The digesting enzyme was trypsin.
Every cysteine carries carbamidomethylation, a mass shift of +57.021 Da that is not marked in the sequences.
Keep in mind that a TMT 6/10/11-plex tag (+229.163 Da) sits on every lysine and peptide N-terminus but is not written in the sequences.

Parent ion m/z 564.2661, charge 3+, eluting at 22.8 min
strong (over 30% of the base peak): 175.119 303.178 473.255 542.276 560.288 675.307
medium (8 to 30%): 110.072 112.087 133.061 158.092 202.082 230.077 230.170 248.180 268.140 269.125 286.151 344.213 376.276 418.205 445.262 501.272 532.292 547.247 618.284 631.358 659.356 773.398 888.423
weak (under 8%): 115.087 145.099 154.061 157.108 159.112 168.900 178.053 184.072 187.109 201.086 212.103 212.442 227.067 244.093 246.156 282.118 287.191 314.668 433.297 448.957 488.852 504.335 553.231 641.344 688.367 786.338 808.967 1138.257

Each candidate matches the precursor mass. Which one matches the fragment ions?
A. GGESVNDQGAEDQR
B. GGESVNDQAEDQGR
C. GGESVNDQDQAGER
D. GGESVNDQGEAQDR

Candidate A: GGESVNDQGAEDQR. A count of matched b and y ions gives 13 for A, 9 for B, 9 for C and 11 for D.

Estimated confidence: near certain, 99%
Peak labels: 303.18 y(2) | 560.29 b(4) | 175.12 y(1) | 473.26 b(3) | 542.28 b(4)-18 | 675.31 y(6) | 230.17 tag ion | 659.36 b(5) | 631.36 a(5) | 532.29 a(4) | 230.08 internal-ND | 286.15 y(2)-17 | 547.25 y(4) | 418.21 y(3) | 773.40 b(6) | 158.09 y(1)-17 | 618.28 y(5) | 112.09 immonium R-17 | 445.26 a(3) | 202.08 internal-ND-28 | 344.21 b(2) | 888.42 b(7) | 786.34 y(7)-17 | 157.11 y(1)-18 | 244.09 internal-DQ | 641.34 b(5)-18 | 287.19 b(1) | 187.11 internal-SV | 201.09 internal-AE | 159.11 internal-SV-28